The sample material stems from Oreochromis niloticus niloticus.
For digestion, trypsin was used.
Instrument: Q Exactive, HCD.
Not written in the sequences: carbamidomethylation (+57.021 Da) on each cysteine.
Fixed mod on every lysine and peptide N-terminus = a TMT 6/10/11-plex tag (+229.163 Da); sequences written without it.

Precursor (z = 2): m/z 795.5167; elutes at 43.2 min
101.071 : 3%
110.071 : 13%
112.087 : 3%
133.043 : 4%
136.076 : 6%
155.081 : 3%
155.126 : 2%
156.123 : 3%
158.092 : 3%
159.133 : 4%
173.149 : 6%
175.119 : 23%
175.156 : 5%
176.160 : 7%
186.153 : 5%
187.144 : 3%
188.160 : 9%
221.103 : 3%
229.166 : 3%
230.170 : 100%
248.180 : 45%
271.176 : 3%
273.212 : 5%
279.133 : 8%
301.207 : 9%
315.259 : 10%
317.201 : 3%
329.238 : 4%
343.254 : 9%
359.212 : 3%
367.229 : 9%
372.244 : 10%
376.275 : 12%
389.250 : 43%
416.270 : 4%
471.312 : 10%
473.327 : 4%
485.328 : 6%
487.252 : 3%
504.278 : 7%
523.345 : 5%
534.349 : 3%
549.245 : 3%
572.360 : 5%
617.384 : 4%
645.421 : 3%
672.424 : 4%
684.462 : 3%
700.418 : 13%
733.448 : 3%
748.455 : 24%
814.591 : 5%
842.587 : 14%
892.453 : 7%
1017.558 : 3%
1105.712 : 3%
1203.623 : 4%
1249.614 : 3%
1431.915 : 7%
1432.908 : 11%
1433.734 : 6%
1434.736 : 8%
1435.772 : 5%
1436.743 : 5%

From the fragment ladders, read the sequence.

For precursor m/z 795.5167 and charge 2+: neutral mass 1589.019 Da.

From a start of water plus a proton (19.018), the y ions read from the C-terminal end:
y1 376.275: +357.257 = K(+229.16)
y2 523.345: +147.070 = F
y4 748.455: +225.110 = possibly P + Q
y5 1105.712: +357.257 = K(+229.16)
MH+ - last y ion: 484.31 = possibly R + V, after taking off the terminal +229.16

b series, reading in from the N-terminus, initial value a proton (1.007):
b1 301.207: +300.200 = A with the terminal +229.16
b2 372.244: +71.037 = A
b3 485.328: +113.084 = L/I
b4 842.587: +357.259 = K(+229.16)

That gives AALK[225.110]FK; these steps do not settle the rest. L stands for leucine or isoleucine, which have the same mass.

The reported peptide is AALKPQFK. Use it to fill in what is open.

PQ weighs 225.111, for the gap of 225.110.
The whole peptide comes to 1589.027 Da, against 1589.019 measured.

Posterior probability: 98%
What each peak is: 101.071 imm Q; 230.170 intact tag; 273.212 a1; 301.207 b1; 372.244 b2; 376.275 y1; 485.328 b3; 523.345 y2; 534.349 b6 2+; 645.421 y7 2+; 748.455 y4; 814.591 a4; 842.587 b4; 1105.712 y5